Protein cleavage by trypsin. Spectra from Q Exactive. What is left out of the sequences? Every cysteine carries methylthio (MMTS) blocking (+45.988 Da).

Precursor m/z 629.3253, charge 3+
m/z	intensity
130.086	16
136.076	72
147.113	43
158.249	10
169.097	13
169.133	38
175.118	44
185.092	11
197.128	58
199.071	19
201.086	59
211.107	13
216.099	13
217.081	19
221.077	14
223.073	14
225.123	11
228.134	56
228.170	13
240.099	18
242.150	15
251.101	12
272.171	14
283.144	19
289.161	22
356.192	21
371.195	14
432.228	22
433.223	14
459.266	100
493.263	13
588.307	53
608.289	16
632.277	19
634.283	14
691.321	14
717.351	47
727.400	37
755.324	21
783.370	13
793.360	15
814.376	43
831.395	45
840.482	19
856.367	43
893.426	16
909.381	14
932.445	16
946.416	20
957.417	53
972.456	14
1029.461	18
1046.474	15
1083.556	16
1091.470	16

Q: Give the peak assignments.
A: 175.12 y1, 228.17 b2, 289.16 y2, 459.27 y4, 588.31 y5, 717.35 y6, 727.40 b6, 814.38 y7-NH3, 831.40 y7, 840.48 b7, 932.45 y8, 1029.46 y9-NH3, 1046.47 y9

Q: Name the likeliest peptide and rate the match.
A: VKQEELLNTNEEGINR
Posterior probability: 0.99